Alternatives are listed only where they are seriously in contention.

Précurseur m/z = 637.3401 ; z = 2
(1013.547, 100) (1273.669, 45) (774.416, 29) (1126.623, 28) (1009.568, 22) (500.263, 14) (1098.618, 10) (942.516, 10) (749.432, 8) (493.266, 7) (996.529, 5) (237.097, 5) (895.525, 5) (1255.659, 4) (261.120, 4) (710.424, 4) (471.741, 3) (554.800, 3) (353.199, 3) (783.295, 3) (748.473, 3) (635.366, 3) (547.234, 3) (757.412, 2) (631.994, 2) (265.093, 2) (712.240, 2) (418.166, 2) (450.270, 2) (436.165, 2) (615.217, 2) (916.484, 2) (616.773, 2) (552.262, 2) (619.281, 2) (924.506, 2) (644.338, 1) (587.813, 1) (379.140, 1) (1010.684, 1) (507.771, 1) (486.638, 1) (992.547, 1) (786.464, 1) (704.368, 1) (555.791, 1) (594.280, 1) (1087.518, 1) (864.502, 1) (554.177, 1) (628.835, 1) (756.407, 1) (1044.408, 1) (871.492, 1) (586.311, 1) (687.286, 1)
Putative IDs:
1. TYNGKPIPAAIE: 99%
Modified residues: none; Calculated monoisotopic mass: 1272.6714 Da; Error: -4.5 ppm; Cleavages seen: 6 of 11; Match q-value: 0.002; Observed mass: 1272.666 Da; Order not fixed by the main ion series: T1-Y2, G4-I7, P8-A9
Peak assignments: 1013.547: b10, 774.416: b7, 1126.623: b11, 1009.568: y10, 500.263: y5, 942.516: b9, 996.529: b10-NH3, 895.525: y9, 418.166: b4-H2O, 450.270: PIPAA internal, 924.506: b9-H2O, 992.547: y10-NH3, 628.835: prec-NH3²⁺, 756.407: b7-H2O

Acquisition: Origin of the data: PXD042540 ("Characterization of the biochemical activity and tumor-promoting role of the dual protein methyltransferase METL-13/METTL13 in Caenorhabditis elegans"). This sample is of Caenorhabditis elegans origin. Proteolytic enzyme: Glu-C.